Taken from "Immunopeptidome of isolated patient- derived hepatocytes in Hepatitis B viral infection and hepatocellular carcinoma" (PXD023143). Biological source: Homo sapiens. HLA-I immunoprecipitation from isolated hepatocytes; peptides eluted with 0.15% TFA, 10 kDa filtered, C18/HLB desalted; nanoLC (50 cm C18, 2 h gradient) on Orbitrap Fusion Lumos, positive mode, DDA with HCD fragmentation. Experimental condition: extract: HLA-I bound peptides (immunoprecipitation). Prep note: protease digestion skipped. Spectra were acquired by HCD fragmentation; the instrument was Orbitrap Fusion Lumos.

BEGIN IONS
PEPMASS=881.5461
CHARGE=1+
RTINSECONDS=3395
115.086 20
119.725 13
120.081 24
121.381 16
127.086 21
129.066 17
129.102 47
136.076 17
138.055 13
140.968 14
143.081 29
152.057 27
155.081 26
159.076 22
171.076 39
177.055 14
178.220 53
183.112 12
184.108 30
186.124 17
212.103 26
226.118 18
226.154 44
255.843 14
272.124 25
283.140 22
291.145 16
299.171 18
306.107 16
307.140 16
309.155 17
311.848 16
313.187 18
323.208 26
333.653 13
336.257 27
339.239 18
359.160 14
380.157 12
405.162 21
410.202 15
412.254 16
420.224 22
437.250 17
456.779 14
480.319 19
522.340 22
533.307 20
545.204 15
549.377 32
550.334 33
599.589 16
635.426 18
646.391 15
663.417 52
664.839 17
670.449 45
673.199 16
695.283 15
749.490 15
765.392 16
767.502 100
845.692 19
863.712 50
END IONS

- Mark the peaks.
  y6+ (670.45), y7+ +P (767.50), b2+ +NP (212.10), b3+ +P (309.16), b4+ +K (437.25), b5+ +I (550.33), b6+ +L (663.42), y7-H2O+ (749.49), b4-NH3+ (420.22), b5-NH3+ (533.31), b6-NH3+ (646.39), a2+ (184.11), a5+ (522.34), a6+ (635.43), int(PPK) (323.21), int(PKI) (339.24), int(PPKIL) (549.38)

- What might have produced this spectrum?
  #1 NPPKILTV	0.99

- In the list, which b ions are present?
  b2, b3, b4, b5 and b6.

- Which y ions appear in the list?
  y6 and y7.

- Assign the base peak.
  m/z 767.502 is identified as y7+, representing the last 7 residues (PPKILTV), charge 1+.

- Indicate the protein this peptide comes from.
  MORC family CW-type zinc finger protein 4 (MORC4, Q8TE76), residues 507 to 514.